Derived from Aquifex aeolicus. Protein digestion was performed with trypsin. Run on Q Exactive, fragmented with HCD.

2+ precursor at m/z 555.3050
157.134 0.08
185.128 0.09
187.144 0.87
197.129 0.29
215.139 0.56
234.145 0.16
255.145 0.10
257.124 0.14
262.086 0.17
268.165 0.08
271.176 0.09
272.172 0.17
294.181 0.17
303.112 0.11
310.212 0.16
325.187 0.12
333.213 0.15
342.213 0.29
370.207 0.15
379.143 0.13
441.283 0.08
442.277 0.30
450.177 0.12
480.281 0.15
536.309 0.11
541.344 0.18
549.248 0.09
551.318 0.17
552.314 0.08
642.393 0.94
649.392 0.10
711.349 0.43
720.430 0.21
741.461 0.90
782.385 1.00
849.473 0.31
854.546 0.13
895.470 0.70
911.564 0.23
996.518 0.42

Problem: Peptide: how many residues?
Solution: Length: 10 residues.

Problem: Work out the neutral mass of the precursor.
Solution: 1108.595 Da [(m/z − 1.00728) × 2].

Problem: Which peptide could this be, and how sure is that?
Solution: ITIAC[Carbamidomethyl]AFVSK (99%)

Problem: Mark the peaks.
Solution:
- 157.13: internal IA-CO
- 185.13: internal IA
- 187.14: a2
- 197.13: b2-H2O
- 215.14: b2
- 234.15: y2
- 303.11: internal AC[Carbamidomethyl]A
- 310.21: b3-H2O
- 333.21: y3
- 379.14: internal C[Carbamidomethyl]AF
- 450.18: internal AC[Carbamidomethyl]AF
- 480.28: y4
- 551.32: y5
- 711.35: y6
- 782.39: y7
- 895.47: y8
- 996.52: y9
Probably co-isolated: AGAGLVTVGIPR, 2+, precursor 555.83. Ions: b4 257.12, y2 272.17, b5 370.21, y4 442.28, y5 541.34, y6 642.39, y7 741.46, y8 854.55, y9 911.56